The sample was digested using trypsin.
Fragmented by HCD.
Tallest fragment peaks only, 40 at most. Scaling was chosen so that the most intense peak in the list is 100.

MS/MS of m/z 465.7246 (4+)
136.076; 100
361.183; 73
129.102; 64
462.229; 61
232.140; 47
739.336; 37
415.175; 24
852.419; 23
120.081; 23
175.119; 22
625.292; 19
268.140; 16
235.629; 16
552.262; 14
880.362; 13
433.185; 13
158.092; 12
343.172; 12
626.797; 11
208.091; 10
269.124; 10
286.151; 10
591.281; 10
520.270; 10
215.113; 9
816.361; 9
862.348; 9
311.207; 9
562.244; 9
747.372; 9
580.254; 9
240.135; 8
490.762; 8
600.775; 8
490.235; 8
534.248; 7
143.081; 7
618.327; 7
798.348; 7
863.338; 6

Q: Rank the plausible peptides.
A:
- ERM(ox)FNGEKINYTEGR	0.99

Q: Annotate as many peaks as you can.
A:
* 175.119 = y(1)
* 232.140 = y(2)
* 361.183 = y(3)
* 462.229 = y(4)
* 625.292 = y(5)
* 739.336 = y(6)
* 852.419 = y(7)
* 490.762 = y(8)^2
* 286.151 = b(2)
* 433.185 = b(3)
* 580.254 = b(4)
* 880.362 = b(7)
* 158.092 = y(1)-NH3
* 215.113 = y(2)-NH3
* 343.172 = y(3)-H2O
* 268.140 = b(2)-H2O
* 269.124 = b(2)-NH3
* 415.175 = b(3)-H2O
* 208.091 = b(3)-H2O^2
* 562.244 = b(4)-H2O
* 816.361 = b(7)-CH4SO
* 862.348 = b(7)-H2O
* 863.338 = b(7)-NH3
* 552.262 = b(9)-H2O^2
* 120.081 = F immonium
* 136.076 = Y immonium